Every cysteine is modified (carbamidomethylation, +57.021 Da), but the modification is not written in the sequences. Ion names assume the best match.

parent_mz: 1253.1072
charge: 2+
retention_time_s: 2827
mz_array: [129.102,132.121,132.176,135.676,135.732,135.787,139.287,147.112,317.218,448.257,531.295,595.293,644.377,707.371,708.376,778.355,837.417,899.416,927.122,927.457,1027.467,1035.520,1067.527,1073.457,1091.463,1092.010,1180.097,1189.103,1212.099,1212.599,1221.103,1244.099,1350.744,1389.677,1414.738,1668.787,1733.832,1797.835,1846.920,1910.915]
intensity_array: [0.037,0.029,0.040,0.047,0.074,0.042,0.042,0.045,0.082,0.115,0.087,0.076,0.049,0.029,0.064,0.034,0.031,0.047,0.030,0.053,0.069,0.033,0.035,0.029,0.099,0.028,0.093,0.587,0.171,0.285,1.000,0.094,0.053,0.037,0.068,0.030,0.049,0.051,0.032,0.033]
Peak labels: 147.112: y1+; 317.218: y3+; 448.257: y4+; 595.293: y5+; 708.376: y6+; 837.417: y7+; 1414.738: y13+; 1067.527: y19++; 1091.463: b9+; 778.355: b14++; 1668.787: b15+; 1797.835: b16+; 899.416: b16++; 1910.915: b17+; 129.102: y1-H2O+; 531.295: y5-CH4SO+; 644.377: y6-CH4SO+; 1350.744: y13-CH4SO+; 1035.520: y19-CH4SO++; 1027.467: b9-CH4SO+; 1073.457: b9-H2O+; 1733.832: b16-CH4SO+; 1846.920: b17-CH4SO+; 1221.103: parent-CH4SO++; 1244.099: parent-H2O++
Interpretation: EIEM[Oxidation]ASEERPPAQALEIM[Oxidation]MGLK, highly likely, 85%
Formula: C105H177N27O37S3; Error: +1.5 ppm; Protein's organism: Homo sapiens; Order taken from the database: E1-E3, M4-R9, P10-A14, G20-L21

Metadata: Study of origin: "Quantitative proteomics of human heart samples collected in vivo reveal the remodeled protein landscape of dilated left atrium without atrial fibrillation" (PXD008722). Organism of origin: Homo sapiens. The sample: material: right atrium biopsy; clinical group: mitral valve regurgitation; fraction: 9. The protein sample was treated with trypsin for digestion. Mass spectrometer Q Exactive, fragmentation HCD.